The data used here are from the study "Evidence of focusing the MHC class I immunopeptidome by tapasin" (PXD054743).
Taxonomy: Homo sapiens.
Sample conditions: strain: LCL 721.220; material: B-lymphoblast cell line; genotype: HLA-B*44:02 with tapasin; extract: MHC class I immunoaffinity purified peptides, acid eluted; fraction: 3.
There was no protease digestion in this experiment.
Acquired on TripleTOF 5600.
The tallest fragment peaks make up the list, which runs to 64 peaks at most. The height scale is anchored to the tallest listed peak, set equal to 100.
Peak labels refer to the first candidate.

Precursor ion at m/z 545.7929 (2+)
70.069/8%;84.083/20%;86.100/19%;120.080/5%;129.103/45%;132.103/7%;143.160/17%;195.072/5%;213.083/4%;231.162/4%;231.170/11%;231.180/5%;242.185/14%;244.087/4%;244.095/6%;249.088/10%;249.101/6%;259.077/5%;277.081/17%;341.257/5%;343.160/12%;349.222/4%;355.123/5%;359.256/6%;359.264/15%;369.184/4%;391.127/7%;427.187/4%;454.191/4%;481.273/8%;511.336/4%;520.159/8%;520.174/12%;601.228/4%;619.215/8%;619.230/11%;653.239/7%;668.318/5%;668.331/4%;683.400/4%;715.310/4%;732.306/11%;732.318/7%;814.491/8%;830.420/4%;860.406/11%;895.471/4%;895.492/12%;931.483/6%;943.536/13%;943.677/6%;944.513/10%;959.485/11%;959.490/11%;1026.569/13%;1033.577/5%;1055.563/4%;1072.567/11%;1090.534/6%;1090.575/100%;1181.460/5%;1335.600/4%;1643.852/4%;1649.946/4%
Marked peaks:
| m/z | ion |
|---|---|
| 132.103 | y1 +L |
| 231.170 | y2 +V |
| 359.264 | y3 +K |
| 814.491 | y7 |
| 943.536 | y8 +E |
| 277.081 | b2 +M[Oxidation]E |
| 391.127 | b3 +N |
| 520.174 | b4 +E |
| 619.230 | b5 +V |
| 732.318 | b6 +L |
| 860.406 | b7 +K |
| 959.485 | b8 +V |
| 259.077 | b2-H2O |
| 601.228 | b5-H2O |
| 668.318 | b6-CH4SO |
| 715.310 | b6-NH3 |
| 249.088 | a2 |
| 931.483 | a8 |
| 1090.575 | precursor |
| 343.160 | int NEV |
Proposed peptide: M[Oxidation]ENEVLKVL, 0.99
PTMs: oxidation on M1 | Molecular formula: C47H83N11O16S | Theoretical neutral mass: 1089.5740 Da | Precursor error: -2.5 ppm | Matched intensity: 44% | Protein: Fatty acid CoA ligase Acsl3 (ACSL3, O95573) | Species: Homo sapiens | Measured neutral mass: 1089.571 Da | Residues the ladder does not order: none